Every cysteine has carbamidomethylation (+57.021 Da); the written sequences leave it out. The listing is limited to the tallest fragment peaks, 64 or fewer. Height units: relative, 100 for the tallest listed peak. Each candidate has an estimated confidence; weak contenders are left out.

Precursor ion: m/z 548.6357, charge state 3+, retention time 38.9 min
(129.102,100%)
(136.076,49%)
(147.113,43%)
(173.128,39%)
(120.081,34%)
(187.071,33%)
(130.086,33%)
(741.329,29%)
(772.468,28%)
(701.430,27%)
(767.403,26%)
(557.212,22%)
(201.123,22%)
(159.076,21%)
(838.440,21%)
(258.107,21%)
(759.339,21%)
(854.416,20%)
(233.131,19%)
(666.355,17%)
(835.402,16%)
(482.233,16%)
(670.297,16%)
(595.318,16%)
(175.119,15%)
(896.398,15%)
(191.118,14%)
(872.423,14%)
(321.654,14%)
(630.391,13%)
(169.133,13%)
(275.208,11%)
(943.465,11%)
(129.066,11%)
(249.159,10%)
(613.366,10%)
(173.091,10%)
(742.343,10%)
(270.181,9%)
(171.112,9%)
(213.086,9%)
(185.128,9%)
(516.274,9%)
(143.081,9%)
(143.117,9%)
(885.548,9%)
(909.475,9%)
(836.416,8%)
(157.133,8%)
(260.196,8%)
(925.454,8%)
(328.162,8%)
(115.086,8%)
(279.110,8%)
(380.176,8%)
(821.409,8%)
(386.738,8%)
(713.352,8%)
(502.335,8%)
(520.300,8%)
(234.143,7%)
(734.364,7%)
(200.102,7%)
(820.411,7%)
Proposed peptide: ECERIALAAQQVKK
Reliability: 0.99
Mods: only the fixed ones
Formula: C69H122N22O22S
Calculated mass: 1642.8825 Da
Mass error: +1.7 ppm
Share of listed intensity explained: 42%
Backbone bonds with an ion: 7 of 13
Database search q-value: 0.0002
Precursor neutral mass: 1642.885 Da
Order not shown by the fragments: E1-A6, Q11-V12
Annotation: 129.102 y1-H2O; 130.086 y1-NH3; 147.113 y1; 275.208 y2; 279.110 b4-H2O++; 328.162 int AQQ; 380.176 b6++; 386.738 y7++; 502.335 y4; 557.212 b4-H2O; 613.366 y5-NH3; 630.391 y5; 670.297 b5-H2O; 701.430 y6; 741.329 b6-H2O; 759.339 b6; 772.468 y7; 854.416 b7-H2O; 872.423 b7; 885.548 y8; 925.454 b8-H2O; 943.465 b8

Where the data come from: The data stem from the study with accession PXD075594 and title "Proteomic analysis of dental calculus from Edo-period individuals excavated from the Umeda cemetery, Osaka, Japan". Recorded for this sample: organism: Homo sapiens; material: dental calculus (archaeological). Proteolysis: trypsin. Fragmentation by HCD; spectra measured on Q Exactive Plus.